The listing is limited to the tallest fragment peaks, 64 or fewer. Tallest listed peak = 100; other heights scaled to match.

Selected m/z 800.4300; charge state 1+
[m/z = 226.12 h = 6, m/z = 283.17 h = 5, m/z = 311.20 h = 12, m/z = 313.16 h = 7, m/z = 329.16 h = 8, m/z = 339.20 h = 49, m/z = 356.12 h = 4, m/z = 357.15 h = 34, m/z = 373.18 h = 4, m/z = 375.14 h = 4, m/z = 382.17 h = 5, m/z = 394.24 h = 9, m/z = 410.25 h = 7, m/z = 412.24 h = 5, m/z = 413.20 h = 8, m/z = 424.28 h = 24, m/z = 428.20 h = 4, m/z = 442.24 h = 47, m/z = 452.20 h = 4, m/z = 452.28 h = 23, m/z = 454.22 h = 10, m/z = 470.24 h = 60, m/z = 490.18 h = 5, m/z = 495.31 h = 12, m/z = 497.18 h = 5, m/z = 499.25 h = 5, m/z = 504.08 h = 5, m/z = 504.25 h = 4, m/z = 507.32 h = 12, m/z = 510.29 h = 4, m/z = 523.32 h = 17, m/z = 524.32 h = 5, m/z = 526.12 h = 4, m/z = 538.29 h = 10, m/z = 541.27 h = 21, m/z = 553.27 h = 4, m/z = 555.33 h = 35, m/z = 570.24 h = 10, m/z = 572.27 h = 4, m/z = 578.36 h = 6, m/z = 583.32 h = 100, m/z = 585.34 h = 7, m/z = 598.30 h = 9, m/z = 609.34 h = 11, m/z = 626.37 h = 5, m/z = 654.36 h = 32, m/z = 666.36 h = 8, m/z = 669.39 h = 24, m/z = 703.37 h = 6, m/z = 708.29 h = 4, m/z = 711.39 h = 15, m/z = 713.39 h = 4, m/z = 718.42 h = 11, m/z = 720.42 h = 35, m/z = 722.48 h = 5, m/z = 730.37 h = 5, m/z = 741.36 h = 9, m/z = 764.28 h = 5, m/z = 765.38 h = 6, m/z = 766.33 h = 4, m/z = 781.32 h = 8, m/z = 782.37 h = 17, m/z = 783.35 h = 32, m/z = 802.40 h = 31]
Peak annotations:
669.39 y8
357.15 b4
470.24 b5 +L
583.32 b6 +I
654.36 b7 +A
711.39 b8 +G
329.16 a4
442.24 a5
555.33 a6
626.37 a7
226.12 internal-PAG
339.20 internal-PAGL
452.28 internal-PAGLI
523.32 internal-PAGLIA
524.32 internal-PAGLIA iso1
Peptide: MPAGLIAGA
Assignment confidence: 0.60
Alternatives: PIQMLAQ, 0.30; MQPLIAQ, 0.10

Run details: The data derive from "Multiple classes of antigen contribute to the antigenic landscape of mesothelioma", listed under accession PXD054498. organism=Homo sapiens. Recorded for this sample: material: pleural effusion cells; clinical group: epithelioid malignant pleural mesothelioma; extract: HLA class I peptides (W6/32 immunoprecipitation). No digest: the peptides were measured without adding a protease. The mass spectrometer used for acquisition was Bruker Daltonics timsTOF series.